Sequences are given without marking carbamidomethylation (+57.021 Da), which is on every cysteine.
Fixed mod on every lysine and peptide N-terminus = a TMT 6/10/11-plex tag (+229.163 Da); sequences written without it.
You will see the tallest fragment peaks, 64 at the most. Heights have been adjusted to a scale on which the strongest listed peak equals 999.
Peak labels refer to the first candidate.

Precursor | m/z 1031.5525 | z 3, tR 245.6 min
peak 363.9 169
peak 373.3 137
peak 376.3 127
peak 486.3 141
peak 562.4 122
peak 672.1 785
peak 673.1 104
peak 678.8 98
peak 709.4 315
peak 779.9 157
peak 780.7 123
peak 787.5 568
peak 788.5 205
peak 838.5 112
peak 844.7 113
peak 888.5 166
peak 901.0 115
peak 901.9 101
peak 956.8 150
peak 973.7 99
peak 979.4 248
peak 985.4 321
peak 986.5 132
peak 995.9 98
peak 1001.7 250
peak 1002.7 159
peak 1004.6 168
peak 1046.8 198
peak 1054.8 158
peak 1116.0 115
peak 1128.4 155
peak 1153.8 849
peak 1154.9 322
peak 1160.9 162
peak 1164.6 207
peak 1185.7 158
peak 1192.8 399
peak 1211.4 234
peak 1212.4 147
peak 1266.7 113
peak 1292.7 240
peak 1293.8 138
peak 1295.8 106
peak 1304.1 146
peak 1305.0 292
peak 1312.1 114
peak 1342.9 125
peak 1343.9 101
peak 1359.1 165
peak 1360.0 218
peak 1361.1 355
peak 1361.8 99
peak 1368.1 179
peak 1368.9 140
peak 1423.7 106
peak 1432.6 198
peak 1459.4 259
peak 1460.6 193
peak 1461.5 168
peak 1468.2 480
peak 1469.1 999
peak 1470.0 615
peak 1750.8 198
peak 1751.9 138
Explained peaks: 376.3 y1, 562.4 y3, 709.4 y4, 838.5 y5, 985.4 y6, 1342.9 y7, 672.1 y7++, 779.9 y9++, 844.7 y10++, 901.0 y11++, 1046.8 y13++, 1153.8 y15++, 1211.4 y16++, 1304.1 y17++, 1361.1 y18++, 373.3 b1, 486.3 b2, 787.5 b4, 888.5 b5, 1001.7 b6, 1164.6 b7, 1292.7 b8, 1750.8 b12, 1054.8 b13++, 1128.4 b14++, 1192.8 b15++, 1359.1 b18++, 788.5 b4 isotope, 986.5 y6 isotope, 1002.7 b6 isotope, 1293.8 b8 isotope, 1343.9 y7 isotope, 1751.9 b12 isotope
Peptide call: E(me)LWDTLYQLETDKFEFGEK (highly likely)
Mods: methylation on E1
Molecular formula: C136[13C]12H221N26[15N]3O42
Theoretical neutral mass: 3091.6363 Da
Matched intensity: 54%
Bonds covered: 16 of 18
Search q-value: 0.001
Source protein: Troponin T, fast skeletal muscle (Tnnt3, Q9QZ47)
Taxon: Mus musculus
Order not fixed by the main ion series: T11-D12, G17-E18

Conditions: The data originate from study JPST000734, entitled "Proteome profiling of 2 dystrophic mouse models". Sampled organism(s): Mus musculus. Recorded for this sample: strain: C57BL/6 background; material: tibialis anterior muscle; health: mixed: healthy and Duchenne muscular dystrophy models; time: 16 weeks of age; multiplexed genotypes: wild type, mdx, mdx52 (3 mice each). Proteins were cut into peptides with trypsin. The spectra come from Q Exactive, and fragmentation was by CID. The fragment scans are low resolution (about ±0.5 m/z).